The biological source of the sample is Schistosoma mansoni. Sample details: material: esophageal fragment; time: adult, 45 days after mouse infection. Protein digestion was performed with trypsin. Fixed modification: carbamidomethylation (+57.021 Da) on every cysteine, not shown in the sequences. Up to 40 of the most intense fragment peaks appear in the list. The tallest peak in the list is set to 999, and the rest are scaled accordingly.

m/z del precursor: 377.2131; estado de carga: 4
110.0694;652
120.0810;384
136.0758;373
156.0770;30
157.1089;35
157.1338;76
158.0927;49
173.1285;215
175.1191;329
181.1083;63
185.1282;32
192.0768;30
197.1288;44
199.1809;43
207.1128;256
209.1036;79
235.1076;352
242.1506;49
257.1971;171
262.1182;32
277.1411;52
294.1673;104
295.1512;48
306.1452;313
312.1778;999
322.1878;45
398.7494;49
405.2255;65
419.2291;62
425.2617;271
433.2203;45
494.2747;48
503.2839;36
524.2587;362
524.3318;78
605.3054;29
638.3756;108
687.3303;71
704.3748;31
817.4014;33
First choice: KLDHQVFNVLHR [confident]
Modifications: none; Theoretical neutral mass: 1504.8263 Da; Precursor mass error: -2.0 ppm; Cleavages seen: 6 of 11; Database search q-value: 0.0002; Precursor neutral mass: 1504.823 Da; Stretches of unproven order: K1-H4, Q5-F7
Peak annotations: 110.0694 = Imm-H, 120.0810 = Imm-F, 157.1089 = y1-18, 158.0927 = y1-17, 175.1191 = y1, 262.1182 = int(FN), 294.1673 = y2-18, 295.1512 = y2-17, 312.1778 = y2, 425.2617 = y3, 494.2747 = b4, 524.3318 = y4, 605.3054 = b5-17, 638.3756 = y5, 704.3748 = b6-17